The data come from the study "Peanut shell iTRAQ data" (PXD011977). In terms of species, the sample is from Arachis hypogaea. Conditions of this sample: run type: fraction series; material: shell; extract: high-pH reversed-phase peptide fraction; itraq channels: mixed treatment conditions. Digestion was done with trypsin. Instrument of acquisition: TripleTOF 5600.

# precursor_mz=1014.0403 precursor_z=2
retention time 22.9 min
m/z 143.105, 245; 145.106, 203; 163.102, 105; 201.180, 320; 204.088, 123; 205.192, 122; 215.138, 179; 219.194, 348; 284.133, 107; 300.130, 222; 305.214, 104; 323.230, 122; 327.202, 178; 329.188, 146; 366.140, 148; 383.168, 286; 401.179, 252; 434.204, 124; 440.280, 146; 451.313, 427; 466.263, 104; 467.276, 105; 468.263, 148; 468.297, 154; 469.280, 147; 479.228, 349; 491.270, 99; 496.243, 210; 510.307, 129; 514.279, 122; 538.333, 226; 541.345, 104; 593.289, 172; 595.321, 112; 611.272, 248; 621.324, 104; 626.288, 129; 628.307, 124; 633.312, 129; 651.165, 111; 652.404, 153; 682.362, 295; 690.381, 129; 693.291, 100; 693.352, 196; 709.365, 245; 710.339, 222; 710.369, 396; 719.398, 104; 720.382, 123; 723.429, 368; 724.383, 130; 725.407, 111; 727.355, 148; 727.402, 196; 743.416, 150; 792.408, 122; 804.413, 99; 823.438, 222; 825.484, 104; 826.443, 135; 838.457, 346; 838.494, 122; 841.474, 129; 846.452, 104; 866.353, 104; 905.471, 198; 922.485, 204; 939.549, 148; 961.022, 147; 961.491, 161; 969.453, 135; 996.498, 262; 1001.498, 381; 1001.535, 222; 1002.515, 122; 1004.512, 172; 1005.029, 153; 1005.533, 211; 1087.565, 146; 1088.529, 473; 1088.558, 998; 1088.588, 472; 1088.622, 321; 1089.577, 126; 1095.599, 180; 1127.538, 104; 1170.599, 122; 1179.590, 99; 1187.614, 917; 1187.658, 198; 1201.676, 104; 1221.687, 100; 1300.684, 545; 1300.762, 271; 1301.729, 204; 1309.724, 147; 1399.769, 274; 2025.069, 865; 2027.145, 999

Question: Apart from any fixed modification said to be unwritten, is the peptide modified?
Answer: Yes. What should be reported: an iTRAQ 8-plex tag on K16.

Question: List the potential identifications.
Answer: NGQTLNVLVSYDANSK(itraq8)
Confidence: near certain, 99%

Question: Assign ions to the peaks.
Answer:
300.130,b3
305.214,whole tag
327.202,internal-LNV
383.168,b4-18
401.179,b4
451.313,y1
496.243,b5-18
611.272,b6-17
628.307,b6
652.404,y3
709.365,b7-18
710.339,b7-17
723.429,y4
823.438,b8-17
838.457,y5
922.485,b9-17
1001.535,y6
1005.029,p-18^2+
1005.533,p-17^2+
1088.558,y7
1170.599,y8-17
1187.614,y8
1300.684,y9
1399.769,y10

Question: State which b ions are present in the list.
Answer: b3, b4 and b6.